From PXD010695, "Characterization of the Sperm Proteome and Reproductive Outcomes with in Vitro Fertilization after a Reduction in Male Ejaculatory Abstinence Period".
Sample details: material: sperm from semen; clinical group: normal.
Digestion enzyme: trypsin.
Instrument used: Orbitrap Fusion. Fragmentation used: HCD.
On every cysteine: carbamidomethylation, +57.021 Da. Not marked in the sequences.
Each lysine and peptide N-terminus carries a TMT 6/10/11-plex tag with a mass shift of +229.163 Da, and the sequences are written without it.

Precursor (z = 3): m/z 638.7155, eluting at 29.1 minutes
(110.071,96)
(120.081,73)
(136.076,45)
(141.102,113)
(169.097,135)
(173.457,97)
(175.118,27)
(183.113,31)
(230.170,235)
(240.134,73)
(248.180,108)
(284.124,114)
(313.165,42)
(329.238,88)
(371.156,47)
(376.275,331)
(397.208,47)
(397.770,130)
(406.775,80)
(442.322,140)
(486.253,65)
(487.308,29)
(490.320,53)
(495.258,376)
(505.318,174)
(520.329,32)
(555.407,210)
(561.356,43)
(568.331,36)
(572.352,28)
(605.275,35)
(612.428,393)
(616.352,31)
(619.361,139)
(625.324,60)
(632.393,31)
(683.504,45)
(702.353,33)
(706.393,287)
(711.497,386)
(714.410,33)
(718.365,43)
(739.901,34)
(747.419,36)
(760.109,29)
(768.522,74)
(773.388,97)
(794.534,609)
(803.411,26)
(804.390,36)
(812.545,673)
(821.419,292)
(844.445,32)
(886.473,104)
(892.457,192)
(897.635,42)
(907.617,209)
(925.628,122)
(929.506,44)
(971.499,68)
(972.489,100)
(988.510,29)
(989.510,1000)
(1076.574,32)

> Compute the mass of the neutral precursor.
Using (m/z − 1.00728) × 3, the mass is 1913.125 Da.

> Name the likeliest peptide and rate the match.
{"VILGVTIPADSNEK": "firm, 99%"}

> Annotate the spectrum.
141.10 int(PA-CO), 169.10 int(PA), 230.17 whole tag, 284.12 int(PAD), 329.24 b1, 371.16 int(PADS), 376.28 y1, 397.21 int(IPAD), 442.32 b2, 486.25 y7-H2O++, 487.31 y2-H2O, 495.26 y7++, 505.32 y2, 555.41 b3, 612.43 b4, 619.36 y3, 683.50 a5, 706.39 y4, 711.50 b5, 794.53 b6-H2O, 803.41 y5-H2O, 804.39 y5-NH3, 812.55 b6, 821.42 y5, 892.46 y6, 897.64 a7, 907.62 b7-H2O, 925.63 b7, 971.50 y7-H2O, 972.49 y7-NH3, 989.51 y7

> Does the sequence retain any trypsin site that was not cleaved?
Count: 0.